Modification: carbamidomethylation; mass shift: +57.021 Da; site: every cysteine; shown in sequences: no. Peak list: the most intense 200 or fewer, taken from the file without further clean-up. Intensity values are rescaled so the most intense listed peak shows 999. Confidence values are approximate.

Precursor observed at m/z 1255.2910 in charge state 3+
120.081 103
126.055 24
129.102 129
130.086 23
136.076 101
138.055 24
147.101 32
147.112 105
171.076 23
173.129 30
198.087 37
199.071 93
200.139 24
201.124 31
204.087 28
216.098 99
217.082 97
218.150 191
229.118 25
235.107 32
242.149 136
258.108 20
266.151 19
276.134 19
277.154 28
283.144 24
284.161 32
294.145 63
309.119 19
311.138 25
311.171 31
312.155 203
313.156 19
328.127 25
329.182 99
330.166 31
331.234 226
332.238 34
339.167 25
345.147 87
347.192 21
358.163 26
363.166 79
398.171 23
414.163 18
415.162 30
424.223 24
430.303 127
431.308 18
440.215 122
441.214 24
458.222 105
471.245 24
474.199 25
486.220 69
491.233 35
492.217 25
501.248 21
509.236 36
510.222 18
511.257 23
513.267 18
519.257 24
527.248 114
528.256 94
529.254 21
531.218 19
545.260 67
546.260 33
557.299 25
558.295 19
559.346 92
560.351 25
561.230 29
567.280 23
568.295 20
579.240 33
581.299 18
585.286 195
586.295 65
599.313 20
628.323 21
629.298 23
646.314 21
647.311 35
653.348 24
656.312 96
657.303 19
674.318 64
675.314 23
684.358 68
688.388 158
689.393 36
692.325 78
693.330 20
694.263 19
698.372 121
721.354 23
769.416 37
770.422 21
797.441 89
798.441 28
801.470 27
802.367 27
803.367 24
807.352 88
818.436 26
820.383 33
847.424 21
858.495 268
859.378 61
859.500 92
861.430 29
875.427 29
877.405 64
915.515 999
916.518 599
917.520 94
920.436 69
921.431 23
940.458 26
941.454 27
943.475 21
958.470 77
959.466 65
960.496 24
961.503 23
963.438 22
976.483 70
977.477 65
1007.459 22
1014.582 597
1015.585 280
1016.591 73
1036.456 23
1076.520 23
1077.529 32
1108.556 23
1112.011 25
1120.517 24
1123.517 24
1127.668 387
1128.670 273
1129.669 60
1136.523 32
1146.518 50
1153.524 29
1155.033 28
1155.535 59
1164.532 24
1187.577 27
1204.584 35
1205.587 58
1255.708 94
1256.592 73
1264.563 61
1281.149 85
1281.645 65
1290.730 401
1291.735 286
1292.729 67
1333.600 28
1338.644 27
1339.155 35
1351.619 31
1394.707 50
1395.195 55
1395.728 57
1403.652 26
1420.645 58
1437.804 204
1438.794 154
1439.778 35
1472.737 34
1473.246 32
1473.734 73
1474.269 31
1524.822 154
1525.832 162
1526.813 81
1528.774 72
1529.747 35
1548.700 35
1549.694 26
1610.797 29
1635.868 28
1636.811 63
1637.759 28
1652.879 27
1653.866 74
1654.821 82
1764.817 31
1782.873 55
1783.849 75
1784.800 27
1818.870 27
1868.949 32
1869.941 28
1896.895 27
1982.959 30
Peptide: ESIQSFQGVLDGKYDDLSEQSFYLVGGIEEVIAK
Reliability: secure, 99%
Mods: none | Calculated monoisotopic mass: 3762.8516 Da | Explained intensity: 67% | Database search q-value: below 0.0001 | Protein: ATP synthase subunit beta (LOC101264167, A0A3Q7FAC9) | Position in protein: 508-541 | Order taken from the database: E1-S2, L10-D11, G12-L17, S18-E19
Peak annotations: 147.11 [y1] | 218.15 [y2] | 331.23 [y3] | 430.30 [y4] | 559.35 [y5] | 688.39 [y6] | 801.47 [y7] | 858.50 [y8] | 915.52 [y9] | 1014.58 [y10] | 1127.67 [y11] | 1290.73 [y12] | 1437.80 [y13] | 1524.82 [y14] | 1652.88 [y15] | 1868.95 [y17] | 1394.71 [y25²⁺] | 1472.74 [y27²⁺] | 217.08 [b2] | 330.17 [b3] | 458.22 [b4] | 545.26 [b5] | 692.33 [b6] | 820.38 [b7] | 877.41 [b8] | 976.48 [b9] | 1204.58 [b11] | 1120.52 [b20²⁺] | 129.10 [y1-H2O] | 130.09 [y1-NH3] | 200.14 [y2-H2O] | 201.12 [y2-NH3] | 1635.87 [y15-NH3] | 818.44 [y15-NH3²⁺] | 199.07 [b2-H2O] | 312.16 [b3-H2O] | 440.22 [b4-H2O] | 527.25 [b5-H2O] | 674.32 [b6-H2O] | 802.37 [b7-H2O] | 958.47 [b9-H2O] | 1764.82 [b16-H2O] | 1112.01 [b20-NH3²⁺] | 1155.03 [b21-H2O²⁺] | 1529.75 [b28-H2O²⁺] | 198.09 [int QS-H2O] | 216.10 [int QS] | 229.12 [int LD] | 235.11 [int SF] | 242.15 [int IQ] | 258.11 [int EQ] | 276.13 [int FQ] | 277.15 [int YL] | 283.14 [int FY-CO] | 311.14 [int FY] | 311.17 [int SIQ-H2O] | 329.18 [int SIQ] | 358.16 [int EEV] | 363.17 [int QSF] | 398.17 [int SFY] | 424.22 [int FYL] | 471.25 [int IEEV] | 511.26 [int SFYL] | 120.08 [imm. F] | 136.08 [imm. Y] | 313.16 [b3-H2O+i] | 332.24 [y3+i] | 431.31 [y4+i] | 441.21 [b4-H2O+i] | 546.26 [b5+i] | 560.35 [y5+i] | 689.39 [y6+i] | 693.33 [b6+i] | 803.37 [b7-H2O+i] | 859.50 [y8+i] | 916.52 [y9+i] | 917.52 [y9+2i] | 959.47 [b9-H2O+i] | 977.48 [b9+i] | 1015.59 [y10+i] | 1016.59 [y10+2i] | 1128.67 [y11+i] | 1129.67 [y11+2i] | 1155.54 [b21-H2O²⁺+i] | 1291.74 [y12+i] | 1292.73 [y12+2i] | 1473.25 [y27²⁺+i] | 1525.83 [y14+i] | 1869.94 [y17+i]

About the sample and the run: The sample was sourced from Solanum lycopersicum. Recorded for this sample: strain: Micro-Tom; material: stamens from 10 mm floral buds. The peptides result from digestion with trypsin. The data come from Q Exactive.